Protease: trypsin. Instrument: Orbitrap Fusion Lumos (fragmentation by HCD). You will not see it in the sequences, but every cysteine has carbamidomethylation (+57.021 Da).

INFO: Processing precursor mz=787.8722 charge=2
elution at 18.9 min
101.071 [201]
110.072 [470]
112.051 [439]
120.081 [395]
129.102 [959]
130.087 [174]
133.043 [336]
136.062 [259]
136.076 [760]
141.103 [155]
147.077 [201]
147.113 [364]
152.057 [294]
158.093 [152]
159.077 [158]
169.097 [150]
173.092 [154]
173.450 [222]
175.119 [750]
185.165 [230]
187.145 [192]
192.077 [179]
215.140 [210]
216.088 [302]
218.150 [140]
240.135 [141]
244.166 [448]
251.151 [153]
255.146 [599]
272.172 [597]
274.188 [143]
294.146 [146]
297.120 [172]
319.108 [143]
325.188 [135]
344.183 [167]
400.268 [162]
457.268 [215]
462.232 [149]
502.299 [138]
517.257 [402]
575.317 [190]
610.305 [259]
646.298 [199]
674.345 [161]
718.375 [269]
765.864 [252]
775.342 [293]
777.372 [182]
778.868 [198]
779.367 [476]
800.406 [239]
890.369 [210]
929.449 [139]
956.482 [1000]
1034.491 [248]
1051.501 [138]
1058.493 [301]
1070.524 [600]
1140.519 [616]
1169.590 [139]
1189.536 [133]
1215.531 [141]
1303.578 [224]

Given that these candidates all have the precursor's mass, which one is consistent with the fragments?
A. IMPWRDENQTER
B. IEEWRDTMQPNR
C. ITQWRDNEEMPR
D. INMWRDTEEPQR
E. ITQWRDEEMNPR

Option E: ITQWRDEEMNPR. Tally of matched b and y ions: 1 for A, 2 for B, 7 for C, 1 for D and 12 for E.

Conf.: 99%
Peaks accounted for:
  175.119 y1+ +R
  272.172 y2+ +P
  517.257 y4+ +MN
  646.298 y5+ +E
  775.342 y6+ +E
  890.369 y7+ +D
  215.140 b2+ +IT
  800.406 b6+
  929.449 b7+ +E
  1058.493 b8+ +E
  1189.536 b9+ +M
  1303.578 b10+ +N
  158.093 y1-NH3+
  255.146 y2-NH3+
  1215.531 y9-NH3+
  325.188 b3-H2O+
  187.145 a2+
  778.868 parent-H2O++
  779.367 parent-NH3++
  101.071 imm. Q